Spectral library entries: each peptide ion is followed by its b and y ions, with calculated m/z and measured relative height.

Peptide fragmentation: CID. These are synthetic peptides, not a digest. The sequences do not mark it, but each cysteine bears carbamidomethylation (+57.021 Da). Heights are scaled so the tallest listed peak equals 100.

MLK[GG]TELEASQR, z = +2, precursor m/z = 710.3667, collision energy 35
303.178=3 <y2>
390.210=16 <y3>
461.247=30 <y4>
467.235=1 <y8++>
487.270=56 <b3>
588.317=100 <b4>
590.289=25 <y5>
644.846=12 <y10++>
703.373=16 <y6>
717.360=3 <b5>
830.444=12 <b6>
832.416=25 <y7>
933.464=80 <y8>
959.487=14 <b7>
1030.524=12 <b8>
1117.556=4 <b9>
1175.601=7 <y9>
1245.614=3 <b10>

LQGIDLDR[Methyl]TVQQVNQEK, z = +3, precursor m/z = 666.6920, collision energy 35
242.150=6 <b2>
299.171=2 <b3>
412.255=1 <b4>
437.225=1 <y7++>
518.257=2 <y4>
563.317=3 <b10++>
617.325=2 <y5>
622.341=1 <y10++>
627.346=2 <b11++>
679.855=2 <y11++>
736.397=3 <y12++>
740.910=1 <b13++>
745.384=2 <y6>
793.910=18 <y13++>
850.452=2 <y14++>
873.442=5 <y7>
878.963=100 <y15++>
926.482=1 <b16++>
942.992=1 <y16++>

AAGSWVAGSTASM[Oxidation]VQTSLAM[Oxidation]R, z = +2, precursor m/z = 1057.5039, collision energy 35
322.154=4 <y2>
393.191=13 <y3>
473.214=4 <b5>
506.276=7 <y4>
572.283=11 <b6>
578.278=3 <y10++>
593.308=46 <y5>
613.797=8 <y11++>
643.320=15 <b7>
664.321=4 <y12++>
694.355=48 <y6>
700.341=12 <b8>
707.837=5 <y13++>
736.348=3 <y14++>
771.866=10 <y15++>
787.373=11 <b9>
821.400=12 <y16++>
822.414=57 <y7>
888.421=10 <b10>
914.440=20 <y17++>
921.482=60 <y8>
957.956=9 <y18++>
959.458=28 <b11>
986.467=17 <y19++>
1021.985=15 <y20++>
1046.490=8 <b12>
1068.518=16 <y9>
1155.550=93 <y10>
1193.526=17 <b13>
1226.587=56 <y11>
1292.594=29 <b14>
1327.634=67 <y12>
1414.667=32 <y13>
1420.653=28 <b15>
1471.688=100 <y14>
1521.700=23 <b16>
1542.725=83 <y15>
1608.732=9 <b17>
1641.793=20 <y16>
1721.816=20 <b18>
1792.853=12 <b19>
1939.889=5 <b20>

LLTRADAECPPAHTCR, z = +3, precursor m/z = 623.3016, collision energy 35
227.175=2 <b2>
278.184=3 <b5++>
287.132=6 <y4++>
322.650=2 <y5++>
328.223=2 <b3>
335.150=2 <y2>
371.216=15 <b7++>
419.703=100 <y7++>
435.738=9 <b8++>
436.197=12 <y3>
484.324=4 <b4>
499.718=33 <y8++>
515.753=13 <b9++>
555.361=7 <b5>
564.240=8 <y9++>
573.256=24 <y4>
599.758=18 <y10++>
612.806=3 <b11++>
644.293=17 <y5>
648.324=2 <b12++>
657.272=2 <y11++>
670.388=20 <b6>
692.790=2 <y12++>
716.854=7 <b13++>
741.425=72 <b7>
767.378=3 <b14++>
821.365=6 <y14++>
838.399=68 <y7>
847.393=5 <b15++>
870.468=54 <b8>
877.907=3 <y15++>
998.430=4 <y8>
1030.499=58 <b9>
1295.641=3 <b12>

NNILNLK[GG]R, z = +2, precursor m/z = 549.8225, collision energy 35
175.119=7 <y1>
229.093=33 <b2>
342.177=61 <b3>
379.238=1 <y5++>
417.257=16 <y2>
435.780=2 <y6++>
455.261=12 <b4>
462.767=1 <b7++>
492.801=25 <y7++>
530.341=19 <y3>
569.304=3 <b5>
644.384=49 <y4>
682.388=7 <b6>
757.468=100 <y5>
870.552=23 <y6>
924.526=7 <b7>

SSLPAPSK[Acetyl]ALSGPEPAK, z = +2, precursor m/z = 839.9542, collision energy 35
315.203=2 <y3>
456.245=3 <b5>
598.320=4 <y6>
612.335=13 <y12++>
685.352=4 <y7>
696.380=100 <y14++>
752.922=16 <y15++>
798.436=3 <y8>
810.436=1 <b8>
869.473=4 <y9>
994.557=1 <b10>
1081.589=1 <b11>
1223.663=23 <y12>
1294.700=2 <y13>
1364.706=2 <b14>
1391.753=7 <y14>

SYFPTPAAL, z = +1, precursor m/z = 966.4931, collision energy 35
371.229=37 <y4>
398.171=3 <b3>
472.277=2 <y5>
569.329=100 <y6>
596.271=5 <b5>
693.324=1 <b6>
716.398=47 <y7>
764.361=21 <b7>
835.398=58 <b8>

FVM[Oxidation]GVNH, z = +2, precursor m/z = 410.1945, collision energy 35
156.077=3 <y1>
247.144=33 <b2>
270.120=4 <y2>
287.126=9 <y5++>
336.660=9 <y6++>
369.188=3 <y3>
394.180=15 <b3>
426.210=28 <y4>
451.201=1 <b4>
550.269=3 <b5>
573.245=100 <y5>
664.312=2 <b6>
672.313=3 <y6>

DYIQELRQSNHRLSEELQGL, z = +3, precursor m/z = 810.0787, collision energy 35
279.098=2 <b2>
317.182=2 <y3>
688.351=2 <y6>
692.834=4 <b11++>
762.367=2 <b6>
770.884=9 <b12++>
775.383=4 <y7>
827.426=6 <b13++>
833.935=4 <y14++>
870.942=7 <b14++>
890.477=2 <y15++>
935.464=19 <b15++>
954.998=4 <y16++>
999.985=48 <b16++>
1019.027=9 <y17++>
1044.568=4 <y9>
1056.527=100 <b17++>
1075.569=6 <y18++>
1120.556=50 <b18++>
1149.067=17 <b19++>

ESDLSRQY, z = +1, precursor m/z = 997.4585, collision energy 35
466.241=1 <y3>
553.273=3 <y4>
666.357=100 <y5>
688.326=19 <b6>
781.384=9 <y6>
816.385=17 <b7>
868.416=38 <y7>

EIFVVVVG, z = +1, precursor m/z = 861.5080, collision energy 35
489.271=5 <b4>
588.339=20 <b5>
687.408=62 <b6>
786.476=100 <b7>